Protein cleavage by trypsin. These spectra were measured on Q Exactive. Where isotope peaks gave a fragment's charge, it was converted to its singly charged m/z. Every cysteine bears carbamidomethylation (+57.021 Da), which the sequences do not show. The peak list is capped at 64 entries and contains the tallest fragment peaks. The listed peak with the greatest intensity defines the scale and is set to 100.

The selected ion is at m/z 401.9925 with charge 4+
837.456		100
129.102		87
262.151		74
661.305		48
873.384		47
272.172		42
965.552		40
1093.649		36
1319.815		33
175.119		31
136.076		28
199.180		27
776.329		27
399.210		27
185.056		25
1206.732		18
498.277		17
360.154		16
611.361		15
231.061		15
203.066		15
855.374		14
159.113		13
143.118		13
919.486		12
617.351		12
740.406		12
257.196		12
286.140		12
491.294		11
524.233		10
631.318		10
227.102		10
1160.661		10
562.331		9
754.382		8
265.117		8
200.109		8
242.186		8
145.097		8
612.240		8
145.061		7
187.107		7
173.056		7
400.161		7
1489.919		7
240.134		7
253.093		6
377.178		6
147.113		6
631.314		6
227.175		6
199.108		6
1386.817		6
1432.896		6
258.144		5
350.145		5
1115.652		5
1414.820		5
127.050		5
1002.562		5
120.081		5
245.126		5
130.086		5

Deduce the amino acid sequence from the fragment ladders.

Charge 4+ and m/z 401.9925 put the neutral mass of the precursor at 1603.941 Da.

Reading from the C-terminal end, the y series starts at water plus a proton (19.018):
y1 175.119: +156.101 = R
y2 262.151: +87.032 = S
y3 399.210: +137.059 = H
y4 498.277: +99.067 = V
y5 611.361: +113.084 = L/I
y6 740.406: +129.045 = E
y7 837.456: +97.050 = P
y8 965.552: +128.096 = K
y9 1093.649: +128.097 = K
y11 1319.815: +226.166 = possibly L/I + L/I
y12 1432.896: +113.081 = L/I
y13 1489.919: +57.023 = G
From the final y ion to the full peptide (MH+): 115.03 = D

Reading the b ions from the N-terminus, with a proton (1.007) as the start:
b2 173.056: +172.049 = a gap (could be D + G, in either order)
b3 286.140: +113.084 = L/I

So far the sequence reads DGL<226.166>KKPELVHSR, with masses in place of the unread parts. Each L may be isoleucine.

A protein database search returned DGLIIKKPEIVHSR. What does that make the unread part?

226.166 = II (calculated 226.168)
Calculated mass 1603.941 Da; observed 1603.941 Da.

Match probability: 99%
Assignments:
y1	175.119
y2	262.151
y3	399.210
y3^2+	200.109
y4	498.277
y5	611.361
y6	740.406
y7	837.456
y8	965.552
y9	1093.649
y11	1319.815
y12	1432.896
y13	1489.919
b2	173.056
b3	286.140
y2-17	245.126
a2	145.061
a3	258.144
int. PE-28	199.108
int. LI-28	199.180
int. PE	227.102
int. LI	227.175
int. IK	242.186
int. KK	257.196